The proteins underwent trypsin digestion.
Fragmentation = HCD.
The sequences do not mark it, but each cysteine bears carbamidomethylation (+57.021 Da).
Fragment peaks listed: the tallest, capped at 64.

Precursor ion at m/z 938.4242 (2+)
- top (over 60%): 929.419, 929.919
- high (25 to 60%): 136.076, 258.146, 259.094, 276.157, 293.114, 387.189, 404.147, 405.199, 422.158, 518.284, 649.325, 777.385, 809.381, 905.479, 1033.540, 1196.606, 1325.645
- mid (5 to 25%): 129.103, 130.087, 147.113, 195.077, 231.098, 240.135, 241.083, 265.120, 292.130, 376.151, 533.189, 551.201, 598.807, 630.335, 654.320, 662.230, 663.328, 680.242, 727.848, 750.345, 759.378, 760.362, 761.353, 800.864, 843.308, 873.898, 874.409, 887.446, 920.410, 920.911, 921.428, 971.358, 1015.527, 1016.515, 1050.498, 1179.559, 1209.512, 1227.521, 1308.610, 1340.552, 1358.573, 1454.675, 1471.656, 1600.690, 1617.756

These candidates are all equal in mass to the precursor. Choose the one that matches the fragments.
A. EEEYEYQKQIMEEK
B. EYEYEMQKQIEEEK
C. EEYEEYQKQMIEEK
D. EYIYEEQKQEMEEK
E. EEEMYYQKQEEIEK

The answer is EEYEEYQKQMIEEK, option C. Matched b and y ions per candidate: 22 for A, 10 for B, 26 for C, 8 for D and 9 for E.

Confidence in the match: 99%
Peak annotations: 129.103 y1-H2O, 130.087 y1-NH3, 136.076 imm. Y, 147.113 y1, 231.098 a2, 241.083 b2-H2O, 258.146 y2-H2O, 259.094 b2, 265.120 int EY-CO, 276.157 y2, 292.130 int YQ, 293.114 int EY, 387.189 y3-H2O, 404.147 b3-H2O, 405.199 y3, 422.158 b3, 518.284 y4, 533.189 b4-H2O, 551.201 b4, 598.807 y9²⁺, 649.325 y5, 654.320 y10-H2O²⁺, 662.230 b5-H2O, 663.328 y10²⁺, 680.242 b5, 727.848 y11²⁺, 759.378 y6-H2O, 760.362 y6-NH3, 777.385 y6, 800.864 y12-NH3²⁺, 809.381 y12²⁺, 843.308 b6, 873.898 y13²⁺, 905.479 y7, 929.419 parent-H2O²⁺, 929.919 parent-NH3²⁺, 971.358 b7, 1015.527 y8-H2O, 1016.515 y8-NH3, 1033.540 y8, 1196.606 y9, 1209.512 b9-H2O, 1227.521 b9, 1308.610 y10-NH3, 1325.645 y10, 1340.552 b10-H2O, 1358.573 b10, 1471.656 b11, 1600.690 b12, 1617.756 y12